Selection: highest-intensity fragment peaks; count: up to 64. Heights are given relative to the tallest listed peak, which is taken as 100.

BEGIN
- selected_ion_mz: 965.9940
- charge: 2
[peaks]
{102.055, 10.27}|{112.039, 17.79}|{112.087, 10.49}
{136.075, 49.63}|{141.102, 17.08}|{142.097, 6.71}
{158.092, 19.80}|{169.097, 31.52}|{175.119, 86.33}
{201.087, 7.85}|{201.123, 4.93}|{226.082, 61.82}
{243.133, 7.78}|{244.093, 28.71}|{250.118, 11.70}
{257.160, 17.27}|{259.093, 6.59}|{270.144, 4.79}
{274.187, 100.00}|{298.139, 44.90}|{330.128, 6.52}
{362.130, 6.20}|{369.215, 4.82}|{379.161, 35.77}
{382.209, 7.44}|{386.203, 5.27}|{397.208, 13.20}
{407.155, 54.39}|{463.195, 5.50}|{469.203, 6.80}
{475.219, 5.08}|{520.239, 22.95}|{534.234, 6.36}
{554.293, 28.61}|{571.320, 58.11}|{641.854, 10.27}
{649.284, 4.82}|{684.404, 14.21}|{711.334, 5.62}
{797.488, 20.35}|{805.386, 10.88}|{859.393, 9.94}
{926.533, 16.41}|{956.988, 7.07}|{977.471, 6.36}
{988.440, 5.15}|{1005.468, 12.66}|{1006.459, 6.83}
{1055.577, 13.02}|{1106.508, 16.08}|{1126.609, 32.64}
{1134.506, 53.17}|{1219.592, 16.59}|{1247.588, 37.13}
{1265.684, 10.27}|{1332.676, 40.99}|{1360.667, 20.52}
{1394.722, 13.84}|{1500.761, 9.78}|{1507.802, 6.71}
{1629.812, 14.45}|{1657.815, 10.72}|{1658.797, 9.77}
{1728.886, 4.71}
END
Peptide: (ac)-SNYLERAEELIPAEVR, probability 99%
Precursor mass error: -3.2 ppm
Bonds covered: 12 of 15
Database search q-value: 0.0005
Precursor neutral mass: 1929.973 Da
Assigned peaks: y1 = 175.119; y2 = 274.187; y5 = 571.320; y6 = 684.404; y7 = 797.488; y8 = 926.533; y9 = 1055.577; y10 = 1126.609; y11²⁺ = 641.854; b2 = 244.093; b3 = 407.155; b4 = 520.239; b5 = 649.284; b6 = 805.386; b8 = 1005.468; b9 = 1134.506; b10 = 1247.588; b11 = 1360.667; b14 = 1657.815; y1-NH3 = 158.092; y2-NH3 = 257.160; y3-NH3 = 386.203; y5-NH3 = 554.293; y11-NH3 = 1265.684; y12-NH3 = 1394.722; y13-NH3 = 1507.802; b2-H2O = 226.082; b7-NH3 = 859.393; b8-NH3 = 988.440; a1 = 102.055; a3 = 379.161; a8 = 977.471; a9 = 1106.508; a10 = 1219.592; a11 = 1332.676; a14 = 1629.812; parent-H2O²⁺ = 956.988; PA-CO internal = 141.102; PA internal = 169.097; AE internal = 201.087; LE internal = 243.133; EE internal = 259.093; PAE internal = 298.139; AEE internal = 330.128; PAEV internal = 397.208; R-NH3 immonium = 112.087; Y immonium = 136.075

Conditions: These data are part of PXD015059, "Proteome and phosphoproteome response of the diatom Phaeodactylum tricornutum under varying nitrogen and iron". The sample material stems from Phaeodactylum tricornutum. Experimental condition: material: cells. The digest was prepared with trypsin. The instrument in this experiment was LTQ Orbitrap Velos.